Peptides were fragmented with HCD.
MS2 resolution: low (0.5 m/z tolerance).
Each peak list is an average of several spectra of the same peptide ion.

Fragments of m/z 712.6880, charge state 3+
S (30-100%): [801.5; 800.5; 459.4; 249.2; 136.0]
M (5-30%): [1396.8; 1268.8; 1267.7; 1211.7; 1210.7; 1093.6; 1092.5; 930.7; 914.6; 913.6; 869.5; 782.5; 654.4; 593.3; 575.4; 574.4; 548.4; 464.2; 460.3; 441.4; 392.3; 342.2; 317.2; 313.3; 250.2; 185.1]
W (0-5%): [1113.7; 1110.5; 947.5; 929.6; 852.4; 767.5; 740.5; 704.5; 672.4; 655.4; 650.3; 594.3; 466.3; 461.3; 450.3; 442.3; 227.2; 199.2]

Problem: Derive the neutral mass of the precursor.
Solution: Neutral mass: 2135.042 Da; formula: (m/z − 1.00728) × 3.

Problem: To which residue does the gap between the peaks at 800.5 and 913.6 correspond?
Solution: The difference is 113.1, which corresponds to leucine or isoleucine (L/I), residue mass 113.1.

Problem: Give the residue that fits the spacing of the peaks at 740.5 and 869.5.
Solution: Gap of 129.0 observed, consistent with residue mass 129.0 for glutamate (E).

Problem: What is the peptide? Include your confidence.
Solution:
1. YIDSNFEGPSLLPEDPSKK [99%]

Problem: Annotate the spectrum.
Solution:
800.5,y7
136.0,imm. Y
459.4,y4
249.2,a2
801.5,y7 isotope
930.7,y17++
913.6,y8
1267.7,y12
460.3,y4 isotope
1210.7,y11
574.4,y5
1092.5,b10-H2O
1268.8,y12 isotope
1211.7,y11 isotope
914.6,y8 isotope
441.4,y4-H2O
548.4,y10-H2O++
593.3,b5
392.3,b3
869.5,b7
1396.8,y13
740.5,b6
1113.7,y10
1110.5,b10
852.4,b7-NH3